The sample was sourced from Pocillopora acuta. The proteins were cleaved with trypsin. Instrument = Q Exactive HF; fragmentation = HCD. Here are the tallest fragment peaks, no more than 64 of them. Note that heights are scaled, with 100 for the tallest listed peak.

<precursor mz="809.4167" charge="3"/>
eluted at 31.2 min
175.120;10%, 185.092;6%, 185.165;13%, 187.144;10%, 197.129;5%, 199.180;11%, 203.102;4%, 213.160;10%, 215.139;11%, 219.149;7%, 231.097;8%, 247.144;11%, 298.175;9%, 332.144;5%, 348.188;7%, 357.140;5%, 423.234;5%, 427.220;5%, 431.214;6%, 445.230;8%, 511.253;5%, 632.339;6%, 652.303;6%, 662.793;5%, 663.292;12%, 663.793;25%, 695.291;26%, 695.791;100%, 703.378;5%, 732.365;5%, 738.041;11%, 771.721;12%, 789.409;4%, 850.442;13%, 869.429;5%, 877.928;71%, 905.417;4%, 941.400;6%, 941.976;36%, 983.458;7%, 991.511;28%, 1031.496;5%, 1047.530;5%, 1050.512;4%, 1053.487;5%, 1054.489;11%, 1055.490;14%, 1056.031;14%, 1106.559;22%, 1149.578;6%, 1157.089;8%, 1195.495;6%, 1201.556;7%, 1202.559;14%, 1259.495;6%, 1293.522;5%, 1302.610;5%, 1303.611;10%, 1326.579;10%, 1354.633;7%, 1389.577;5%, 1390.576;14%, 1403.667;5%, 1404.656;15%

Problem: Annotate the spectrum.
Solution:
877.928 y15^2
941.976 y16^2
991.511 y17^2
1106.559 y19^2
1056.031 y18^2
850.442 y8
771.721 y20^3
738.041 y19^3
215.139 b2
175.120 y1
187.144 a2
298.175 b3-H2O
445.230 b4
1157.089 y20^2
1354.633 y12
632.339 y6
431.214 int TTEV
197.129 b2-H2O
1047.530 y18-NH3^2
332.144 int TTE
869.429 y15-NH3^2
703.378 y7
427.220 b4-H2O

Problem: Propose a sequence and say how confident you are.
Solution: ITTEVKPFRPYEDFAGTVAER (confidence 99%)